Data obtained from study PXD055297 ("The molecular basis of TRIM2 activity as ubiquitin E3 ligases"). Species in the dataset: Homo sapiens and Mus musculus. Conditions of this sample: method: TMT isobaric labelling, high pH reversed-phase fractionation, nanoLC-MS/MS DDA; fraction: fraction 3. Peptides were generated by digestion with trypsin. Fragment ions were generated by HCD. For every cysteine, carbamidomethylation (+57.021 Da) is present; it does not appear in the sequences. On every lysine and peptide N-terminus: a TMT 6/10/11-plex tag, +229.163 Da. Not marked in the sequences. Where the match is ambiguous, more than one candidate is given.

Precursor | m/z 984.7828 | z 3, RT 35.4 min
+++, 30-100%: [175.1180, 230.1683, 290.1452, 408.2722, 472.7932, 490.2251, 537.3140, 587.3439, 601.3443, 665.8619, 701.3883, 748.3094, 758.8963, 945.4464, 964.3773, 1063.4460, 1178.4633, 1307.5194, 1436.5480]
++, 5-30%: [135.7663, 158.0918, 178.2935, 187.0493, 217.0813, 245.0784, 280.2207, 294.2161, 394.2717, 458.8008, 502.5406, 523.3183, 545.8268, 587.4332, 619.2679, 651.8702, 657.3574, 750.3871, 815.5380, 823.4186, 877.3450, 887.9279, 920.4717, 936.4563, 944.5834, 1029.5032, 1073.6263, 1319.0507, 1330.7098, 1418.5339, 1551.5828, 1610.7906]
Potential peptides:
  KVEEEQEADEEDVSEEEAEDR	0.90
Molecular formula: C114[13C]8H192N28[15N]2O54; Intensity explained: 82%; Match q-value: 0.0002; From protein: Thioredoxin-related transmembrane protein 1 (Tmx1, Q8VBT0); Location: 232-252; Residues the ladder does not order: V2-E3, A18-E19
Fragment matches: y1 175.12, y2 290.15, y4 490.23, y5 619.27, y6 748.31, y7 877.35, y8 964.38, y9 1063.45, y10 1178.46, y11 1307.52, y12 1436.55, y13 1551.58, b1 587.43, b1^2+ 294.22, b3 815.54, b3^2+ 408.27, b4 944.58, b4^2+ 472.79, b5 1073.63, b5^2+ 537.31, b6^2+ 601.34, b7 1330.71, b7^2+ 665.86, b8^2+ 701.39, b9^2+ 758.90, b10^2+ 823.42, b11^2+ 887.93, b12^2+ 945.45, y1-NH3 158.09, y12-H2O 1418.53, b7-NH3^2+ 657.36, b9-NH3^2+ 750.39, b12-H2O^2+ 936.46, b14-H2O^2+ 1029.50, internal SE 217.08, internal DE 245.08, whole tag 230.17